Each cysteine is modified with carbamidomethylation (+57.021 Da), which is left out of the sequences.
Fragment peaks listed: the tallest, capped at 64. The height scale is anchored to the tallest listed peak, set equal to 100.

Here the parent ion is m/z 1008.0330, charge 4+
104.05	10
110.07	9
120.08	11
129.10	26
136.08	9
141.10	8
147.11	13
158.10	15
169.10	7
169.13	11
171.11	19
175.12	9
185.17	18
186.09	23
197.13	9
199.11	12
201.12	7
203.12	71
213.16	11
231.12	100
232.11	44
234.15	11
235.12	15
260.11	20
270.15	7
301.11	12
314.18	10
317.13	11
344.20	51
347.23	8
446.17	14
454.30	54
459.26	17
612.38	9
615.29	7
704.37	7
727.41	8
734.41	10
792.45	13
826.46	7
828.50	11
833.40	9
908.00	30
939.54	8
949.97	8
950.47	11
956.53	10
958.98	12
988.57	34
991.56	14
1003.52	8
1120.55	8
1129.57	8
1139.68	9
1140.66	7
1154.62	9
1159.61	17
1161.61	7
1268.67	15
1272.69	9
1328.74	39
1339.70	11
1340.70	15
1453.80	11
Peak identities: 147.11 -> y1, 234.15 -> y2, 347.23 -> y3, 792.45 -> y8, 988.57 -> y10, 1328.74 -> y14, 231.12 -> b2, 344.20 -> b3, 129.10 -> y1-H2O, 203.12 -> a2, 186.09 -> internal-GAG, 270.15 -> internal-PAT, 704.37 -> internal-PHEQLV, 104.05 -> imm(M), 110.07 -> imm(H), 120.08 -> imm(F), 136.08 -> imm(Y)
Call: MVLVGAGGVPHEQLVEMADKYFSKLPATAPVSSASILSK with an M+1 precursor
Certainty: 45%
Lower-ranked matches: MVLVGAGGVPHEQ[Deamidated]LVEMADKYFSKLPATAPVSSASILSK (prob. 10%)
Deamidation and a 13C precursor both add about 1 Da.
Measured neutral mass: 4028.103 Da (M+1 peak)

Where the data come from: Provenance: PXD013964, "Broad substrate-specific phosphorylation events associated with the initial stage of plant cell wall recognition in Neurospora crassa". Material from Neurospora crassa was analysed. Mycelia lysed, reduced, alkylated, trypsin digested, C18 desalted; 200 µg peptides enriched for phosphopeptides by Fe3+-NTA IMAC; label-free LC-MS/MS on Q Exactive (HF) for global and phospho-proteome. Sample details: strain: FGSC 2489; genotype: wild type; medium: Vogel's salts, pre-grown on 2% sucrose; treatment: cellobiose; dose: 0.5%; time: 2 minute. Enzymatic digestion was performed using trypsin.